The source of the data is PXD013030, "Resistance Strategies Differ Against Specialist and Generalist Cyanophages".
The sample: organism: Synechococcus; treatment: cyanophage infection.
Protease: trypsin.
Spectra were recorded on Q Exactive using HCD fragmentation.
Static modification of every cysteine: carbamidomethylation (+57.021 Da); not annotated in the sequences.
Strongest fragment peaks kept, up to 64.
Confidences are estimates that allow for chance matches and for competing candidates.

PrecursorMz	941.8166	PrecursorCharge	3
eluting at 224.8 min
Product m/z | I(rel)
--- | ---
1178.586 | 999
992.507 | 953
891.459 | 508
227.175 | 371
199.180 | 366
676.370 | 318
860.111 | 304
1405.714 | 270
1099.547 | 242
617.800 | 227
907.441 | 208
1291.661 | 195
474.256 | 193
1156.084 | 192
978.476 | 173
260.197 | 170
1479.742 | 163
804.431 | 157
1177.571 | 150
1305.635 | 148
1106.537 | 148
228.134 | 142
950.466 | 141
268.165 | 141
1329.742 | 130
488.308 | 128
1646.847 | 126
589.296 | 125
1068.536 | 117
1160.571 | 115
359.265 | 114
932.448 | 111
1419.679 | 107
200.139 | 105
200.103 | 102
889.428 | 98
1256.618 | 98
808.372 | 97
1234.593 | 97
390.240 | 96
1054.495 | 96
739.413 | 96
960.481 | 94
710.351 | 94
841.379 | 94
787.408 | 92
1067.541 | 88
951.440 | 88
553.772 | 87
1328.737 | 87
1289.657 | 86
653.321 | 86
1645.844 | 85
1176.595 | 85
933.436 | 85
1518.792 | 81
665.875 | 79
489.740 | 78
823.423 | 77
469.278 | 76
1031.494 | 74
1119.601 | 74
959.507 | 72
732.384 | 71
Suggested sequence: ILYSTDDVAQAGALNLWTSQGMEVLK, probability 99%
Mods: none
Bond coverage: 19 of 25
Stretches of unproven order: S4-D7, G21-M22, L25-K26
Identified fragments:
- a2, 199.18
- int. AQ, 200.10
- int. LN-CO, 200.14
- b2, 227.18
- int. LN, 228.13
- y2, 260.20
- y3, 359.27
- b3, 390.24
- y4, 488.31
- y6, 676.37
- y7-NH3, 787.41
- y7, 804.43
- b7, 808.37
- b8-H2O, 889.43
- y8, 891.46
- b8, 907.44
- b9, 978.48
- y9, 992.51
- b10, 1106.54
- y10-H2O, 1160.57
- b11, 1177.57
- y10, 1178.59
- b12, 1234.59
- y11, 1291.66
- b13, 1305.64
- y12, 1405.71
- y13, 1518.79
- b16, 1645.84
- y15, 1646.85